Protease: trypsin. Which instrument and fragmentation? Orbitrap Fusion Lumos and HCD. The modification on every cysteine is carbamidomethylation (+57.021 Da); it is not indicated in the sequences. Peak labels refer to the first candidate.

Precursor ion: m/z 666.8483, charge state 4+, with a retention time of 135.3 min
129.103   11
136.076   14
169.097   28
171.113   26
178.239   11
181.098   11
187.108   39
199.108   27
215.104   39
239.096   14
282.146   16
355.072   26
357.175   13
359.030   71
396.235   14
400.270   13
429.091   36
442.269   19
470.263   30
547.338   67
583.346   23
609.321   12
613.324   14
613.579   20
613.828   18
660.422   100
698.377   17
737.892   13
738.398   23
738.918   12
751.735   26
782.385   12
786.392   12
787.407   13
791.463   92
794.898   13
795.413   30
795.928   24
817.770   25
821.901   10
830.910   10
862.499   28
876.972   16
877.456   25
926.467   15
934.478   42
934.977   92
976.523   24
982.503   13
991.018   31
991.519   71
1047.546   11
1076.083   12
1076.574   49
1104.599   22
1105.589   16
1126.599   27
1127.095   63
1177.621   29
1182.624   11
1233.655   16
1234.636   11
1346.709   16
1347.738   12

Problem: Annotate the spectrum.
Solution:
400.270,y3
547.338,y4
660.422,y5
791.463,y6
396.235,y6++
862.499,y7
976.523,y8
1104.599,y9
1233.655,y10
1346.709,y11
795.413,y13++
876.972,y14++
934.478,y15++
991.018,y16++
1047.546,y17++
1076.083,y18++
1126.599,y19++
613.324,y21++++
215.104,b2
129.103,y1-H2O
982.503,y16-NH3++
187.108,a2
357.175,internal PTTG
470.263,internal PTTGL
583.346,internal PTTGLI
136.076,immonium Y
613.579,y21++++ isotope
613.828,y21++++ 2nd isotope
934.977,y15++ isotope
991.519,y16++ isotope
1127.095,y19++ isotope

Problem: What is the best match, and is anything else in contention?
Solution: VDPTTGLIDYDKLEQNAMLFRPK
Match probability: 0.99